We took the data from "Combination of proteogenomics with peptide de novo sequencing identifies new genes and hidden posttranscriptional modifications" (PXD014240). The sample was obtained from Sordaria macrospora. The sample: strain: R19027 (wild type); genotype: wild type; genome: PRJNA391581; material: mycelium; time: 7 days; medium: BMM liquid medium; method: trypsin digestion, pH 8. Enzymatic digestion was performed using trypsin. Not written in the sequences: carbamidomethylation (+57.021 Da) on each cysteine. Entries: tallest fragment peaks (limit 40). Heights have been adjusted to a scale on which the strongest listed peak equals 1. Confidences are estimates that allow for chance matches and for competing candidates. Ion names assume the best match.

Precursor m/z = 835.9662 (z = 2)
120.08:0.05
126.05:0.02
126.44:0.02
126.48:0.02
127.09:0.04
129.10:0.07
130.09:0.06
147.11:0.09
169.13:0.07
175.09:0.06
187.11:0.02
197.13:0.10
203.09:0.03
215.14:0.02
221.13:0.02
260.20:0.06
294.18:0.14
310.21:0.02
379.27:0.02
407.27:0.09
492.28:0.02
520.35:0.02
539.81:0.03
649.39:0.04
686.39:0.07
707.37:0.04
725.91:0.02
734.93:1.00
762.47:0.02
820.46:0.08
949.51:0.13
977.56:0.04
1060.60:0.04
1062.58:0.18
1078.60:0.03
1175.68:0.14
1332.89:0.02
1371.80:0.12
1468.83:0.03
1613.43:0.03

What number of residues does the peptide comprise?
The peptide is 15 residues long.

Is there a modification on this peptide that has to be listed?
No, none to report.

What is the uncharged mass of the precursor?
Computed: 1669.918 Da. Method: (m/z − 1.00728) × 2.

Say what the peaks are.
ion	m/z
y13++	734.93
y9	1062.58
internal PPV	294.18
y10	1175.68
y8	949.51
y12	1371.80
internal PV	197.13
internal PPVI	407.27
y1	147.11
y7	820.46
y1-H2O	129.10
internal PV-CO	169.13
y12++	686.39
y2	260.20
y1-NH3	130.09
a2	175.09
y6	707.37
internal PPVILE	649.39
y13	1468.83
b2	203.09
internal PPVIL	520.35
internal PVI	310.21
y13-H2O++	725.91
internal LT	215.14
y4	492.28

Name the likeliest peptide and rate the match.
AMPPVILELTNTMLK
Certainty: very high, 99%
Lower-ranked matches: none in contention